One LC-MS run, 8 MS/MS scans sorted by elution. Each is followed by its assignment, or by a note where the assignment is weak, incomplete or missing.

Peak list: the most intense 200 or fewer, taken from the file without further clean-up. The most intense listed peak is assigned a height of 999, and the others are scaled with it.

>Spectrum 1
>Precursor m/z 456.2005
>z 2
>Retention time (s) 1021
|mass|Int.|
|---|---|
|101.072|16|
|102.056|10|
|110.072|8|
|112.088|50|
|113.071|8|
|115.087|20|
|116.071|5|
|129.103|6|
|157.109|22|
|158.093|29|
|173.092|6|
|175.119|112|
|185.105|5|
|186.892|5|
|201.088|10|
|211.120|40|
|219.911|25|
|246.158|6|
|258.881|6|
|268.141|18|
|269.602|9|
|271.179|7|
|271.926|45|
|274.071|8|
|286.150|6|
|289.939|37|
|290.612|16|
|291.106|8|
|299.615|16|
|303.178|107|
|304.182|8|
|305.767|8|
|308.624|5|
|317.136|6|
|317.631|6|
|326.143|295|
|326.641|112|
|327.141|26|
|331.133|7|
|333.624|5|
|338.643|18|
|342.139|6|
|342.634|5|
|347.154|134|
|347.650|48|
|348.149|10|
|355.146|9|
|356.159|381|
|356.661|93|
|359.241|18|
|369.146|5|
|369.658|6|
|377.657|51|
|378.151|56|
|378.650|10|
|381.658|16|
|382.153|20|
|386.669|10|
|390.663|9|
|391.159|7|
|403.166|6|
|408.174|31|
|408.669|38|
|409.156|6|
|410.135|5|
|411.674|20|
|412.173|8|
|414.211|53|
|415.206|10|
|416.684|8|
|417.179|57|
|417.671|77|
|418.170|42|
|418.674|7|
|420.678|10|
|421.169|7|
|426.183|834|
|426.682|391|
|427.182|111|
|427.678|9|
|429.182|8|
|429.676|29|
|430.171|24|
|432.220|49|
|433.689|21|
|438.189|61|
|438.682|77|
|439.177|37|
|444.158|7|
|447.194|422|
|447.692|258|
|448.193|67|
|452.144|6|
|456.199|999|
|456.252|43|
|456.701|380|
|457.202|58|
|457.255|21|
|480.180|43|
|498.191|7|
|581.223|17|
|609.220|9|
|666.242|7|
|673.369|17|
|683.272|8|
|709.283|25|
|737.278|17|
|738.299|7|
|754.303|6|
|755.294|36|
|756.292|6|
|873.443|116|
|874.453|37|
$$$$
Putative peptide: no confident match

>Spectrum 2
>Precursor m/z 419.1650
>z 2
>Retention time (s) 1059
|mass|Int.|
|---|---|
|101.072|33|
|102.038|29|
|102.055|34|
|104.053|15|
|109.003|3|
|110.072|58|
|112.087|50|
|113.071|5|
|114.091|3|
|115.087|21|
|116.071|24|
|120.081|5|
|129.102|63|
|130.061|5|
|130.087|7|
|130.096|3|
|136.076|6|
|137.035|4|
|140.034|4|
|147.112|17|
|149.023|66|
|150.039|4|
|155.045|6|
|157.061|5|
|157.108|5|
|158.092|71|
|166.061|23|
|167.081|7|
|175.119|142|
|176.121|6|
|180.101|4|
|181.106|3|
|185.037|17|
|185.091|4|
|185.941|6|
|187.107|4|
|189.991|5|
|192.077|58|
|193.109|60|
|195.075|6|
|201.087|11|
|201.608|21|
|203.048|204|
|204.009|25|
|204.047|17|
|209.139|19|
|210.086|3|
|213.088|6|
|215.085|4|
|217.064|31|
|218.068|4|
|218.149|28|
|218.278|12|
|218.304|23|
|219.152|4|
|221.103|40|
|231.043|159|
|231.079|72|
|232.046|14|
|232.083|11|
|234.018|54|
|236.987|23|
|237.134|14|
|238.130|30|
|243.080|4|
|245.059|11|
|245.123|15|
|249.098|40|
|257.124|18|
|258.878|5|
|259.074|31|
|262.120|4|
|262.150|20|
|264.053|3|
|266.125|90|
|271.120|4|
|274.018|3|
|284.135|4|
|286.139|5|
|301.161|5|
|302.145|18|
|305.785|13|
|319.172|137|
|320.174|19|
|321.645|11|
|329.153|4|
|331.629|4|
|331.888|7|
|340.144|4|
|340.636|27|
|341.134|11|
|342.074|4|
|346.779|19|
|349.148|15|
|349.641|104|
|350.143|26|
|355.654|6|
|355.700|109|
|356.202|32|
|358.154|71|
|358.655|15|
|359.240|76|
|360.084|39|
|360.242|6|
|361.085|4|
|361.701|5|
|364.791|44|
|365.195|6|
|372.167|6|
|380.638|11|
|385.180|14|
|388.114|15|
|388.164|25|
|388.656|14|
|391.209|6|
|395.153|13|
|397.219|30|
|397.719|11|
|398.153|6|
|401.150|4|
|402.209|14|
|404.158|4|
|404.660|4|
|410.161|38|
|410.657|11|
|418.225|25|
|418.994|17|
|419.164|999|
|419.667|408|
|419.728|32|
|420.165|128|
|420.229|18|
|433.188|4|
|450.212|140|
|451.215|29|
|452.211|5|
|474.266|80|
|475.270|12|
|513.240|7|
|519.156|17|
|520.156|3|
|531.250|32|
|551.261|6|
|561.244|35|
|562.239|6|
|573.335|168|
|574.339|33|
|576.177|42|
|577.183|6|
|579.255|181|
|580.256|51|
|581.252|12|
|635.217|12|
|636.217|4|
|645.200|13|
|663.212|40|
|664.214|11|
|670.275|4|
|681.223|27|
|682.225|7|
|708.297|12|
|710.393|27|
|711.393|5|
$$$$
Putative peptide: M[+15.9949]E[-18.0106]EMGSR (high)
Peak assignments: immonium E (102.055); immonium M (104.053); immonium R-NH3 (112.087); y1-H2O (157.108); y1-NH3 (158.092); y1 (175.119); y1 M+1 (176.121); b2-CH4SO (195.075); a2 (231.079); a2 M+1 (232.083); y2-NH3 (245.123); b2 (259.074); y2 (262.150); y3-H2O (301.161); y3-NH3 (302.145); y3 (319.172); y3 M+1 (320.174); b3 (388.114); precursor-H2O++ (410.161); precursor++ (419.164); precursor++ M+1 (419.667); precursor++ M+2 (420.165); y4-NH3 (433.188); y4 (450.212); y4 M+1 (451.215); b4 (519.156); b4 M+1 (520.156); y5-H2O (561.244); b5 (576.177); b5 M+1 (577.183); y5 (579.255); y5 M+1 (580.256); a6 (635.217); a6 M+1 (636.217); b6-H2O (645.200); b6 (663.212); b6 M+1 (664.214)

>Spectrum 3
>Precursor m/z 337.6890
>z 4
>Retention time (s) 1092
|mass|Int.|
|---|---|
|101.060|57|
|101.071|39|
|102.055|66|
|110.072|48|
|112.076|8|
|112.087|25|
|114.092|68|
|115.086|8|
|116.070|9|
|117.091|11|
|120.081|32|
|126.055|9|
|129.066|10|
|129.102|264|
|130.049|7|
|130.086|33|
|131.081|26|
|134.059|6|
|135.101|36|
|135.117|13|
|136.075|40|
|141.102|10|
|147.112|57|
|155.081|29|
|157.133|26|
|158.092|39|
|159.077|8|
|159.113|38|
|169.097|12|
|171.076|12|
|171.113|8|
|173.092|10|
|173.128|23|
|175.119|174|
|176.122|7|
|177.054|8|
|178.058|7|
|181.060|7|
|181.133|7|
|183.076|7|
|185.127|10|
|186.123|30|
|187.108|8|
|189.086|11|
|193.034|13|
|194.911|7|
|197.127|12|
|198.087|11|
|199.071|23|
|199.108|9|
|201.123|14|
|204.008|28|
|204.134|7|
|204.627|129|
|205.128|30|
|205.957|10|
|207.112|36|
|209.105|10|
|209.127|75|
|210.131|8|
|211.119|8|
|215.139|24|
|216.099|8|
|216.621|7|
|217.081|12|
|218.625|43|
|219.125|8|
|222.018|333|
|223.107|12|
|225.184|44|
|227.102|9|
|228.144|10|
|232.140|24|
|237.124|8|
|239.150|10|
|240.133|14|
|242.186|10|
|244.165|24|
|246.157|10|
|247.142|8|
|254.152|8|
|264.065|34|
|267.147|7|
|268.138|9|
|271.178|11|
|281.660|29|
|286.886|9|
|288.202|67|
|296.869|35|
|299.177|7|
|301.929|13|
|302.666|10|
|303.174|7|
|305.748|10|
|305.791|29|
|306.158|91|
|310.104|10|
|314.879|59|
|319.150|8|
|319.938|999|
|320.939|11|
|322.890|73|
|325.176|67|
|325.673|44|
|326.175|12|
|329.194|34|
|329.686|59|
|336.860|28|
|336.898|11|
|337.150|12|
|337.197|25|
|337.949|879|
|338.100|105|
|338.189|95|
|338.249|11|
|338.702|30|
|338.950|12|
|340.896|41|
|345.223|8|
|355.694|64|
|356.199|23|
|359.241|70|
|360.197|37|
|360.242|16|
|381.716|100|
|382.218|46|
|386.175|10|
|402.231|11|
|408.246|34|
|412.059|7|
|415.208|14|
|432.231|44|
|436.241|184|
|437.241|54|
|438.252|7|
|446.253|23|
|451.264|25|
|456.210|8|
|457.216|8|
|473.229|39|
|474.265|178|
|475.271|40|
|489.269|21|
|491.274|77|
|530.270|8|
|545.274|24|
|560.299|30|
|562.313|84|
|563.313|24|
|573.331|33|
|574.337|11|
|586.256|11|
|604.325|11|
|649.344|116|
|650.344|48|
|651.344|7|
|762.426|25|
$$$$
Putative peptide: IKQSELSAK[+57.0215]MR (low)
Peak assignments: immonium Q (101.071); immonium E (102.055); immonium R-NH3 (112.087); y1-NH3 (158.092); y1 (175.119); y1 M+1 (176.122); b2 (242.186); y4++ (281.660); y2 (306.158); y5++ (325.176); y6++ (381.716); y6++ M+1 (382.218); y3 (491.274); y9-NH3++ (545.274); y4 (562.313); y4 M+1 (563.313); y5 (649.344); y5 M+1 (650.344); y5 M+2 (651.344); y6 (762.426)

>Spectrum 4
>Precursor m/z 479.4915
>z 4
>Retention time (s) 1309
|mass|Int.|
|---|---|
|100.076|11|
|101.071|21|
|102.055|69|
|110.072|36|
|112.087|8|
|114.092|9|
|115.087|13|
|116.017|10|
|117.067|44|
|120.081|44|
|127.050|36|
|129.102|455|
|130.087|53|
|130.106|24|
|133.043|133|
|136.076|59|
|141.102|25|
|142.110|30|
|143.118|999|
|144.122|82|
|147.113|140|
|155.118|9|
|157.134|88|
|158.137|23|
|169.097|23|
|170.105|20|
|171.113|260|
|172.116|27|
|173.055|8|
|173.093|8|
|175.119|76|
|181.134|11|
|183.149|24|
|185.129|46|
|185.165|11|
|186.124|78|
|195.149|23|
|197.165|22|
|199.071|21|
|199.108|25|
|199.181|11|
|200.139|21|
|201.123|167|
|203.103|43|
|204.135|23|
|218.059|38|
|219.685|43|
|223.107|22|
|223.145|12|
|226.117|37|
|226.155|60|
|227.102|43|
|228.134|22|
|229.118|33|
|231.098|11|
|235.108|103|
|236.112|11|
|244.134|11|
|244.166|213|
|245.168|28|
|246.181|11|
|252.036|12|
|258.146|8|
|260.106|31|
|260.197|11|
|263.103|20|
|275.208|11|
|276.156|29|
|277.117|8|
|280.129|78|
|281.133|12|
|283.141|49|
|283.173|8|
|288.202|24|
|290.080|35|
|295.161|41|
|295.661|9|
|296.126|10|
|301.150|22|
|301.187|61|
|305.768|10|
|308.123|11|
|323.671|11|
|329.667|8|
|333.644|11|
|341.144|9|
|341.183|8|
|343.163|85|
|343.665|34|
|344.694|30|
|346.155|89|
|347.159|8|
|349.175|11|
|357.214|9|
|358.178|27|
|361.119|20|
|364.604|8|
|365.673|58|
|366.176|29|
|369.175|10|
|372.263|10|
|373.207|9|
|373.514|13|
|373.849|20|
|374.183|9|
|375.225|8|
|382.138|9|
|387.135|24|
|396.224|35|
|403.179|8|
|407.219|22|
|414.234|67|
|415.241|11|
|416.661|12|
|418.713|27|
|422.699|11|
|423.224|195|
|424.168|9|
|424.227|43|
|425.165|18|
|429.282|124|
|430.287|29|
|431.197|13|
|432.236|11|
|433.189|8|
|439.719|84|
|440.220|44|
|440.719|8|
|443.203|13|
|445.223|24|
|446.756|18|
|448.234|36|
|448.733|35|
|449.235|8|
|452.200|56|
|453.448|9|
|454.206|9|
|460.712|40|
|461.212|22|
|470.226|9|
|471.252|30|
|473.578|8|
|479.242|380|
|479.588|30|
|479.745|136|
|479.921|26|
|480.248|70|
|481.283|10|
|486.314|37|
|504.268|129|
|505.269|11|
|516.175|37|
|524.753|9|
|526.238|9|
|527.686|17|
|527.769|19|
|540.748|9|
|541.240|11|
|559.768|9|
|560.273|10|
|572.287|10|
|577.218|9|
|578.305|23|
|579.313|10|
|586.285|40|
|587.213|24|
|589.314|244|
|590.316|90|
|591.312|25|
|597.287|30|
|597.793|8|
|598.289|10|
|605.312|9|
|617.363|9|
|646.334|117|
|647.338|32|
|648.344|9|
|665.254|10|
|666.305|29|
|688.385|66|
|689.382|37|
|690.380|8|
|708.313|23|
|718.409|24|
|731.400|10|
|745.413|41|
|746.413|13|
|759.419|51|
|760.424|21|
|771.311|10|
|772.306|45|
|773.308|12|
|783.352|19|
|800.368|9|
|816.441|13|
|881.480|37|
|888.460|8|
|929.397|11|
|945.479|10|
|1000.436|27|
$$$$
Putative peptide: AVGDKLPEC[+57.0215]E[+57.0215]AVC[+57.0215]GKPK (low); AVGDKLPE[+57.0215]C[+57.0215]EAVC[+57.0215]GKPK (very low)
Too few site-determining ions to place the modification firmly.
Peak assignments, taking the likeliest candidate: immonium E (102.055); y1-H2O (129.102); y1-NH3 (130.087); y1-H2O M+1 (130.106); immonium C(cam) (133.043); a2 (143.118); a2 M+1 (144.122); y1 (147.113); b2 (171.113); b2 M+1 (172.116); a3 (200.139); y2-H2O (226.155); b3 (228.134); y2 (244.166); y2 M+1 (245.168); y5++ (295.161); y5++ M+1 (295.661); internal GDK (301.150); b4 (343.163); y6++ (344.694); internal C[+57.0215]GK (346.155); internal C[+57.0215]GK M+1 (347.159); internal DKL (357.214); y9+++ (369.175); y3 (372.263); internal PEC[+57.0215] (387.135); internal GDKL (414.234); internal GDKL M+1 (415.241); y4 (429.282); y4 M+1 (430.287); internal VC[+57.0215]GK (445.223); b5 (471.252); y5-NH3 (572.287); y5 (589.314); y5 M+1 (590.316); y11++ (666.305); y6 (688.385); y6 M+1 (689.382); y6 M+2 (690.380); y7 (759.419); y7 M+1 (760.424); y8 (945.479)

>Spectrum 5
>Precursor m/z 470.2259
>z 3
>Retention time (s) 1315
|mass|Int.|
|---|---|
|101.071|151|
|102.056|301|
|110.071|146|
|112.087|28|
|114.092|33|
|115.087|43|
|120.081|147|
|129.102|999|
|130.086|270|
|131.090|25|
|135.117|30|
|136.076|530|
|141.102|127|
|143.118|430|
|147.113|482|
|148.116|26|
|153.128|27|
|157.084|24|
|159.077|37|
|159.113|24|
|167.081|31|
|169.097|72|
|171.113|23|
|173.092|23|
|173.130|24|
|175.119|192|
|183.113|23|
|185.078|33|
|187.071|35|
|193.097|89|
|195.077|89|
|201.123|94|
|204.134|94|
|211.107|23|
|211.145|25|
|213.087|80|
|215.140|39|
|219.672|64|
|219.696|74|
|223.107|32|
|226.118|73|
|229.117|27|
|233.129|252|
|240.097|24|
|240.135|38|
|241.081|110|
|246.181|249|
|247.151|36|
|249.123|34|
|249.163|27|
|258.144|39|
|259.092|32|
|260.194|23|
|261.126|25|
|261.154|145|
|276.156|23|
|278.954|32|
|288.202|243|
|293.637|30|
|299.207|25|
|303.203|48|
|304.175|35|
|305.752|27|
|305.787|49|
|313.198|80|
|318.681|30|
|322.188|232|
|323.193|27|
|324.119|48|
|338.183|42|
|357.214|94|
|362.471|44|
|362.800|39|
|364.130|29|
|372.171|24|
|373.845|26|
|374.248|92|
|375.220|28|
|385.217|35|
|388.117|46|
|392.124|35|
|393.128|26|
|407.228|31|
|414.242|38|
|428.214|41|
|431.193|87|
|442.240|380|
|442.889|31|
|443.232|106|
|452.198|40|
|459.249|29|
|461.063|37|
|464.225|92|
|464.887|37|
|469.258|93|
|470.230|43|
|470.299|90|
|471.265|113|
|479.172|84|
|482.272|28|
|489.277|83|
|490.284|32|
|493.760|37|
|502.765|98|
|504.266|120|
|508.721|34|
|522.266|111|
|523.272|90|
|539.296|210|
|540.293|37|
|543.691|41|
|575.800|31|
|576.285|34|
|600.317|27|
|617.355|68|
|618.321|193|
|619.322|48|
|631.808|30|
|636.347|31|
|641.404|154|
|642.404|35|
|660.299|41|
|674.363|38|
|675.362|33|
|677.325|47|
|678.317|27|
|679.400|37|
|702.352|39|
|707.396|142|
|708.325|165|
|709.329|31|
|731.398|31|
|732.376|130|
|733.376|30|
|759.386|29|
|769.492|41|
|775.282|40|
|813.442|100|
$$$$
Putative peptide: QEM[+15.9949]SK[+57.0215]DLEEVK (moderate)
Peak assignments: a1 (101.071); immonium E (102.056); y1-H2O (129.102); y1-NH3 (130.086); y1-NH3 M+1 (131.090); y1 (147.113); y1 M+1 (148.116); b2-H2O (240.097); b2-NH3 (241.081); y2 (246.181); y3-H2O (357.214); y3 (375.220); b3-NH3 (388.117); y7++ (459.249); precursor-H2O+++ (464.225); y8-H2O++ (493.760); y8++ (502.765); y4 (504.266); b8-H2O++ (508.721); y9++ (576.285); y5-NH3 (600.317); y5 (617.355); y6 (732.376); y6 M+1 (733.376)

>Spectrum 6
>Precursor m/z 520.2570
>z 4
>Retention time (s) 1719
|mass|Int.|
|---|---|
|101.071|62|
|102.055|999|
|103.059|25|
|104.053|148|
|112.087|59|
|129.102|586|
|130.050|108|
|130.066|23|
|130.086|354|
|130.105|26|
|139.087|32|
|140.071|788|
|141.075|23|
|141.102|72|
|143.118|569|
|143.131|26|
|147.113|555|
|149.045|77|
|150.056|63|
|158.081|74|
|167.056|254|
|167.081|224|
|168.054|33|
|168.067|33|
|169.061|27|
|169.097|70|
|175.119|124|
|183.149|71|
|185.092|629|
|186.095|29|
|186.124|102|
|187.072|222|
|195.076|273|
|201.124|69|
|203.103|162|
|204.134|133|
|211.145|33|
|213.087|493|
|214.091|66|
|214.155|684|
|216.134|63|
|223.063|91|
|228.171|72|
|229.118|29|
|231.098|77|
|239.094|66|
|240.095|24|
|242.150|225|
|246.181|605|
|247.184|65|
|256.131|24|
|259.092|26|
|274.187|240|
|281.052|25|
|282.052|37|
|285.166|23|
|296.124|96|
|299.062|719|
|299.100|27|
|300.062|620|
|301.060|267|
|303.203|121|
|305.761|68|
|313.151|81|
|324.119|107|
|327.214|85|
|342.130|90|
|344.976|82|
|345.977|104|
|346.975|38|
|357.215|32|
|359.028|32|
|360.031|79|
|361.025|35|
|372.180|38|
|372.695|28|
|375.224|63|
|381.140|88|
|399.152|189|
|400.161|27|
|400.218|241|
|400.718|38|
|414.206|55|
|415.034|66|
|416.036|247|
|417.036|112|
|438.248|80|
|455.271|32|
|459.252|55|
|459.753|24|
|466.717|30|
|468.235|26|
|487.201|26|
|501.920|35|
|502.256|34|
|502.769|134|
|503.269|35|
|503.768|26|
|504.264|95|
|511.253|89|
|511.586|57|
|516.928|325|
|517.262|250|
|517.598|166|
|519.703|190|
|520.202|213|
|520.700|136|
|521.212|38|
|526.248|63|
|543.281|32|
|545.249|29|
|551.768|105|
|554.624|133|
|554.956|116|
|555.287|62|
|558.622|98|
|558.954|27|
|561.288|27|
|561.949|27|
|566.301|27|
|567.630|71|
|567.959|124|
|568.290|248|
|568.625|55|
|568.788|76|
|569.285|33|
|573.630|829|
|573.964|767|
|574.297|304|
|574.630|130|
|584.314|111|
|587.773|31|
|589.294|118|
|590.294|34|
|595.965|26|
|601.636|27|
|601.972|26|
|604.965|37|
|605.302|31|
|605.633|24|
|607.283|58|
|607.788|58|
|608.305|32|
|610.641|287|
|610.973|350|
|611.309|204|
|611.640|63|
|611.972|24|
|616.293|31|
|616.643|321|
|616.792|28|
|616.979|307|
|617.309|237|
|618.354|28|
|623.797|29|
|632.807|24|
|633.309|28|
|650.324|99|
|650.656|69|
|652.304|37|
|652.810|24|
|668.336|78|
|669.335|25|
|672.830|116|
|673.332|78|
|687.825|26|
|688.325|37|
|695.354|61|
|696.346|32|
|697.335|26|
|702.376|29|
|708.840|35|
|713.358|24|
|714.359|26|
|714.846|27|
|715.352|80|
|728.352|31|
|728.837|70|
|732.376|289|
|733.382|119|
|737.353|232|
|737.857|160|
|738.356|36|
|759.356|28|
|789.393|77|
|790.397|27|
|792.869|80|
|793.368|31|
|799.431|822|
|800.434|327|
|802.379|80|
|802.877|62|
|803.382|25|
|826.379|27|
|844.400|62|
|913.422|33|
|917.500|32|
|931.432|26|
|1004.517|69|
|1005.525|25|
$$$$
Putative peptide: ETEGLRQEMSK[+57.0215]DLEEVK (moderate)
Peak assignments: immonium Q (101.071); a1 (102.055); a1 M+1 (103.059); immonium M (104.053); immonium R-NH3 (112.087); y1-H2O (129.102); y1-NH3 (130.086); y1 (147.113); a2 (203.103); b2-H2O (213.087); b2-H2O M+1 (214.091); y2-H2O (228.171); b2 (231.098); y2 (246.181); y2 M+1 (247.184); internal GLR (327.214); b3-H2O (342.130); y3-H2O (357.215); y3 (375.224); b4-H2O (399.152); internal GLRQ (455.271); y7++ (459.252); y7++ M+1 (459.753); internal DLEE (487.201); y8++ (502.769); y8++ M+1 (503.269); y8++ M+2 (503.768); y4 (504.264); y12+++ (516.928); y12+++ M+1 (517.262); y12+++ M+2 (517.598); internal K[+57.0215]DLE (543.281); internal RQEM (545.249); y13+++ (554.624); y13+++ M+1 (554.956); y13+++ M+2 (555.287); y9++ (568.290); y9++ M+1 (568.788); y9++ M+2 (569.285); y14+++ (573.630); y14+++ M+1 (573.964); y14+++ M+2 (574.297); y14+++ M+3 (574.630); y15+++ (616.643); y15+++ M+1 (616.979); y15+++ M+2 (617.309); y10-H2O++ (623.797); y10++ (632.807); y10++ M+1 (633.309); y16+++ (650.324); y16+++ M+1 (650.656); b6-H2O (668.336); b6-H2O M+1 (669.335); y11-H2O++ (687.825); y11-NH3++ (688.325); y6-H2O (714.359); y6-NH3 (715.352); y6 (732.376); y6 M+1 (733.382); y7 (917.500); y8 (1004.517); y8 M+1 (1005.525)

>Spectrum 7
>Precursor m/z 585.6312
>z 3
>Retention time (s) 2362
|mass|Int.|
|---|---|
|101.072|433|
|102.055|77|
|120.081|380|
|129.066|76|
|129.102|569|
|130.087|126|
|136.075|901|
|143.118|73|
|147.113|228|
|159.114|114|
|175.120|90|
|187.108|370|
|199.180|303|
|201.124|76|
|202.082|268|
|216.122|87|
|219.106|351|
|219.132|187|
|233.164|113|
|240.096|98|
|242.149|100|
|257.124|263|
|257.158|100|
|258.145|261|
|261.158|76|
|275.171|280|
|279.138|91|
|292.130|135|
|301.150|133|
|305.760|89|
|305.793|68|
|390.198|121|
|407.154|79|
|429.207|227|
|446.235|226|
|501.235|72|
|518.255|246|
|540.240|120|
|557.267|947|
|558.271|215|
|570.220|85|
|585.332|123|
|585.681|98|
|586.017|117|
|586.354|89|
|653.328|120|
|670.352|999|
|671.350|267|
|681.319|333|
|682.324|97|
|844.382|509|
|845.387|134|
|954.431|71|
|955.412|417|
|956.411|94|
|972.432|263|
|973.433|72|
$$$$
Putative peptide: [+57.0215]-SGVQQLIQYYQDQK (moderate)
Peak assignments: immonium Q (101.072); y1-H2O (129.102); y1-NH3 (130.087); immonium Y (136.075); y1 (147.113); b2 (202.082); internal QL (242.149); internal QQ (257.124); y2-NH3 (258.145); y2 (275.171); internal QY (292.130); b3 (301.150); y3 (390.198); internal YQD (407.154); b4 (429.207); y4-NH3 (501.235); y4 (518.255); b5-NH3 (540.240); b5 (557.267); b5 M+1 (558.271); internal YYQD (570.220); b6-NH3 (653.328); b6 (670.352); b6 M+1 (671.350); y5 (681.319); y5 M+1 (682.324); y6 (844.382); y6 M+1 (845.387); y7-H2O (954.431); y7-NH3 (955.412); y7-NH3 M+1 (956.411); y7 (972.432); y7 M+1 (973.433)

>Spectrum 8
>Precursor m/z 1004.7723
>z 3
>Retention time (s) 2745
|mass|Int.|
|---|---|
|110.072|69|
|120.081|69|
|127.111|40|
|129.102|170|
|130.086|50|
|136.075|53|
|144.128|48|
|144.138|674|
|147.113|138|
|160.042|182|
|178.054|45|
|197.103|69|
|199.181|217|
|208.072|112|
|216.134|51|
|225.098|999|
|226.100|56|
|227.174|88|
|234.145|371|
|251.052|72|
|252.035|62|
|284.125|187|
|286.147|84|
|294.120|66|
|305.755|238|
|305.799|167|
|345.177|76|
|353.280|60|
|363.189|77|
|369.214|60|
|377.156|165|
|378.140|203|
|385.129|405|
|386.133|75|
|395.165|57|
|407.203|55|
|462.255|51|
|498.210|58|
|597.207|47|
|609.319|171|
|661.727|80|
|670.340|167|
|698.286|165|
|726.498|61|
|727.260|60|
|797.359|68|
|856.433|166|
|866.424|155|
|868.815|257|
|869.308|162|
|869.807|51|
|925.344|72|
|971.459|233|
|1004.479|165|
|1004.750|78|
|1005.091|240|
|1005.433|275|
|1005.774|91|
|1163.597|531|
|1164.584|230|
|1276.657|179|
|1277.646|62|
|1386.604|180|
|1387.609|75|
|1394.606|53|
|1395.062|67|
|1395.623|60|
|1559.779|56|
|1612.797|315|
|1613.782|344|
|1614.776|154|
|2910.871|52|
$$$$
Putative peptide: SHC[+57.0215]IAEVENDEMPADLPSLAADFVESK and a potassium ion in place of a proton (+37.956 Da), position not fixed by the fragments (high)
Peak assignments: immonium H (110.072); immonium F (120.081); y1-H2O (129.102); y1-NH3 (130.086); y1 (147.113); a2 (197.103); y2-H2O (216.134); b2 (225.098); b2 M+1 (226.100); y2 (234.145); internal PAD (284.125); y3-H2O (345.177); y3 (363.189); internal PSLA (369.214); b3 (385.129); b3 M+1 (386.133); y4 (462.255); b4 (498.210); b10++ (597.207); y5 (609.319); b11++ (661.727); b6 (698.286); b12++ (727.260); b7 (797.359); y8 (866.424); b15++ (868.815); b16++ (925.344); y11 (1163.597); y12 (1276.657); y25++ (1394.606); y15 (1559.779)

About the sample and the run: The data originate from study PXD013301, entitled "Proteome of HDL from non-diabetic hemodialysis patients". Source species: Homo sapiens. Experimental condition: material: HDL from plasma; clinical group: healthy control (potential kidney donor). Digestion of the proteins employed trypsin. Acquisition instrument: Q Exactive.